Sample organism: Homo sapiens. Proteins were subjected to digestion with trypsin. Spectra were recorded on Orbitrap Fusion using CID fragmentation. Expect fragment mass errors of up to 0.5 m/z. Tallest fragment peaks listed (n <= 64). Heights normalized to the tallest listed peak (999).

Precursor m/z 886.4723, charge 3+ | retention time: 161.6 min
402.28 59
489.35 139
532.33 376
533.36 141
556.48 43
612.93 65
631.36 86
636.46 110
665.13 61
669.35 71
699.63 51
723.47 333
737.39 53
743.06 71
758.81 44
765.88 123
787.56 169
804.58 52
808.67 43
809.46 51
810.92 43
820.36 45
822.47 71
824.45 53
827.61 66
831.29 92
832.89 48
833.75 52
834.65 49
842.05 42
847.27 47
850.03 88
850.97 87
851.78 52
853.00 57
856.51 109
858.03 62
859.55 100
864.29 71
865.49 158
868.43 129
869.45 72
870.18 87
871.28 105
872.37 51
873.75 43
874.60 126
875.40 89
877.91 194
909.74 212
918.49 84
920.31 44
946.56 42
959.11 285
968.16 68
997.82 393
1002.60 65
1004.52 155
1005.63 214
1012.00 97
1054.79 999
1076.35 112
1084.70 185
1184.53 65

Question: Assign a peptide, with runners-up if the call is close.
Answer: (tmt)-ILELEGISPEYFQSVSFSGK(ac)R [99%]

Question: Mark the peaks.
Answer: 402.28 y3 | 489.35 y4 | 636.46 y5 | 723.47 y6 | 787.56 y13++ | 804.58 y7-H2O | 827.61 b5 | 831.29 y14++ | 909.74 b14-H2O++ or y8 | 918.49 b14++ | 959.11 b15-H2O++ | 968.16 b15++ | 997.82 b7 | 1002.60 b16-H2O++ | 1012.00 b16++ | 1076.35 b17-H2O++ | 1084.70 b8

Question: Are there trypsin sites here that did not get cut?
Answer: Zero.

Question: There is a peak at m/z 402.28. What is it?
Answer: The ion at m/z 402.28 is y3, corresponding to the last 3 residues (GKR), charge 1+.